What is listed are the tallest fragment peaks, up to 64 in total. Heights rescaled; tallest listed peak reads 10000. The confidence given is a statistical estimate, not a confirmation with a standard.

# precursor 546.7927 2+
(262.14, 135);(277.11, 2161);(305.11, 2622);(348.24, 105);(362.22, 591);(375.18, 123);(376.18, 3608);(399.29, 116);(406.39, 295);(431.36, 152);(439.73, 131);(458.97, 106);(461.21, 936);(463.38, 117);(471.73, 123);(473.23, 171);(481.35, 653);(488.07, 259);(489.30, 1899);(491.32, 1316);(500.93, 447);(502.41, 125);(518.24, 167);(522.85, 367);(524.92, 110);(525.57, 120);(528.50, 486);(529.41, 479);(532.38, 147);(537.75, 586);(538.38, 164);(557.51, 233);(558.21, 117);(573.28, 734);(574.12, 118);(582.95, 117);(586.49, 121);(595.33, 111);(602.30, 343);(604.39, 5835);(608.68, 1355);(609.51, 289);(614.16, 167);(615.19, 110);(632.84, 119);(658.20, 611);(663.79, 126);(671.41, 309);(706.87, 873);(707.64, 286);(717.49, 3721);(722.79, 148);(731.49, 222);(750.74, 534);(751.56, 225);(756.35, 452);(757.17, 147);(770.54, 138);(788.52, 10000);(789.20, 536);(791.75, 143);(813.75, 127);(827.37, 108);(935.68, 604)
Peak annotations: a2 (277.11), b2 (305.11), y4 (362.22), b3 (376.18), a4 (461.21), b4 (489.30), y5 (491.32), b5 (602.30), y6 (604.39), y7 (717.49), b6 (731.49), y8 (788.52), y9 (935.68)
Putative peptide: [Delta:H(2)C(2)]-MFAIIETGGK 0.85
PTMs: an acetaldehyde adduct on the N-terminus; Theoretical neutral mass: 1091.5685 Da; Precursor mass error: +2.1 ppm; Share of listed intensity explained: 71%; Taxon: Staphylococcus aureus

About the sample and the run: Sample from Staphylococcus aureus subsp. aureus str. Newman. The protease here was trypsin. Precursors were fragmented using CID. The fragment scans are low resolution (about ±0.5 m/z).